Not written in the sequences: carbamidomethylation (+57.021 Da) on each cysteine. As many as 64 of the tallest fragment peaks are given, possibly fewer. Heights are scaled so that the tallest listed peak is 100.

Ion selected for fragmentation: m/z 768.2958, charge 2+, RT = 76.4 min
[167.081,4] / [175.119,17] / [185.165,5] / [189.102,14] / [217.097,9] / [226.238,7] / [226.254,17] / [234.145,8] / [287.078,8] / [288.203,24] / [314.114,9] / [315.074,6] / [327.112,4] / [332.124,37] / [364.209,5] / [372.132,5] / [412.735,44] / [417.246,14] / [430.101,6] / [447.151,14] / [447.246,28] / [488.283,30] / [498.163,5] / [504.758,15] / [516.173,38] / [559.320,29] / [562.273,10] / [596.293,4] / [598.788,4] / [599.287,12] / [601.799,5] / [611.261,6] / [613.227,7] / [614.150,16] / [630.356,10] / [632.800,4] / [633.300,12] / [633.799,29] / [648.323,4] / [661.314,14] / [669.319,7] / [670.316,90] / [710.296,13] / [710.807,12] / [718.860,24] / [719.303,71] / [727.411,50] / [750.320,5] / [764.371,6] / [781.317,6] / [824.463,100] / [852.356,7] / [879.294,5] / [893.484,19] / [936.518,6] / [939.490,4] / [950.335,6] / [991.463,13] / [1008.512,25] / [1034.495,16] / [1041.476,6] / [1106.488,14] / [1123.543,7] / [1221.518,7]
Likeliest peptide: S(+79.97)FDDS(+79.97)PPAAAELR, 0.99
Mods: phosphorylation on S1 and phosphorylation on S5
Calculated mass: 1534.5742 Da
Precursor mass error: +1.8 ppm
Intensity explained: 61%
Cleavages seen: 11 of 12
Order not shown by the fragments: S1-F2
Marked peaks:
824.463  y_8
719.303  p-H3PO4^2
727.411  y_7
412.735  y_8^2
332.124  b_3-H3PO4
488.283  y_4
559.320  y_5
447.246  y_9-H3PO4^2
1008.512  y_10-H3PO4
288.203  y_2
893.484  y_9-H3PO4
175.119  y_1
614.150  b_5-H3PO4
504.758  y_10-H3PO4^2
447.151  b_4-H3PO4
417.246  y_3
1106.488  y_10
991.463  y_9
562.273  y_11-H3PO4^2
630.356  y_6
217.097  b_2-H3PO4
287.078  a_2
1123.543  y_11-H3PO4
1221.518  y_11
315.074  b_2
611.261  y_11^2
430.101  b_3
950.335  b_9-H3PO4
879.294  b_8-H3PO4
364.209  y_7^2

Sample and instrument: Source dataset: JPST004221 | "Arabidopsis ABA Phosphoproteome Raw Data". Sample origin: Arabidopsis thaliana. Recorded for this sample: strain: Col-0; genotype: wild type; material: root; treatment: abscisic acid (ABA); dose: 50 µM; time: 0 min; extract: phosphopeptide enrichment (HAMMOC). Protease for the digest: trypsin. Tandem mass spectra were obtained on Q Exactive by means of HCD fragmentation.